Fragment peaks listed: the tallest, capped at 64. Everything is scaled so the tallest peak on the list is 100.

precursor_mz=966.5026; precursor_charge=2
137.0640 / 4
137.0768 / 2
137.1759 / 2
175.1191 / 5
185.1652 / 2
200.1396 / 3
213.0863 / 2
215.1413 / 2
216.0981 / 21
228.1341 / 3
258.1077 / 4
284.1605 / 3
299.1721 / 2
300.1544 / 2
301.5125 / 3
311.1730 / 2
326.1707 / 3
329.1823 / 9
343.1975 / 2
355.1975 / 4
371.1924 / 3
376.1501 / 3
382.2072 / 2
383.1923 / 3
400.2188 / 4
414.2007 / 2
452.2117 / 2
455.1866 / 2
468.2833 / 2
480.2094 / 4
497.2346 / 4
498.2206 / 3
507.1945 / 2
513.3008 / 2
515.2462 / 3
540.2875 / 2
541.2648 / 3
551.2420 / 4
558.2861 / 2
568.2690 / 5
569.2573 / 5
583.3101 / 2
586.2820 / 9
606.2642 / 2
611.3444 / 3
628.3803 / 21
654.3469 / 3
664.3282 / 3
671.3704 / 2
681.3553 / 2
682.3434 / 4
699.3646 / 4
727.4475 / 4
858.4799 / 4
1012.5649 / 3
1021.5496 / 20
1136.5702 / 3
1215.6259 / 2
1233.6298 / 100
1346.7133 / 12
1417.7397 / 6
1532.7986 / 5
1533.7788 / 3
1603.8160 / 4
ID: TNIADALPDYMVPSAVVR
Match confidence: 99%
Alternative assignments: n/a
PTMs: none | Formula: C85H138N22O27S | Precursor mass error: +4.3 ppm | Share of listed intensity explained: 83% | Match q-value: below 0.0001 | Observed mass: 1930.991 Da | Residues whose order the peaks leave open: T1-N2, P13-V17
Ions assigned: 175.1191 is y1, 200.1396 is internal NI-CO, 213.0863 is internal PD, 216.0981 is b2, 228.1341 is internal NI, 258.1077 is internal ADA, 284.1605 is internal VPS, 299.1721 is internal NIA, 300.1544 is internal IAD, 311.1730 is b3-H2O, 326.1707 is internal LPD, 329.1823 is b3, 355.1975 is internal VPSA, 371.1924 is internal IADA, 376.1501 is internal PDY, 382.2072 is b4-H2O, 383.1923 is b4-NH3, 400.2188 is b4, 414.2007 is internal NIAD, 497.2346 is b5-H2O, 498.2206 is b5-NH3, 507.1945 is internal PDYM, 515.2462 is b5, 558.2861 is a6, 568.2690 is b6-H2O, 569.2573 is b6-NH3, 586.2820 is b6, 628.3803 is y6, 671.3704 is a7, 681.3553 is b7-H2O, 682.3434 is b7-NH3, 699.3646 is b7, 727.4475 is y7, 858.4799 is y8, 1021.5496 is y9, 1136.5702 is y10, 1215.6259 is y11-H2O, 1233.6298 is y11, 1346.7133 is y12, 1417.7397 is y13, 1603.8160 is y15

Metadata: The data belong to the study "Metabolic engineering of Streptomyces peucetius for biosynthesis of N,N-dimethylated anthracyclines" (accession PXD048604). Sample from Streptomyces peucetius subsp. caesius. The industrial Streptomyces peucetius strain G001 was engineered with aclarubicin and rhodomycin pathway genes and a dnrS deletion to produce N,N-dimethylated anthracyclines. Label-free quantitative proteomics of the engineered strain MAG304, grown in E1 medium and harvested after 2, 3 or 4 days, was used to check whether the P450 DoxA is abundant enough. Digestion protease: trypsin. Which instrument and fragmentation? Q Exactive HF and HCD.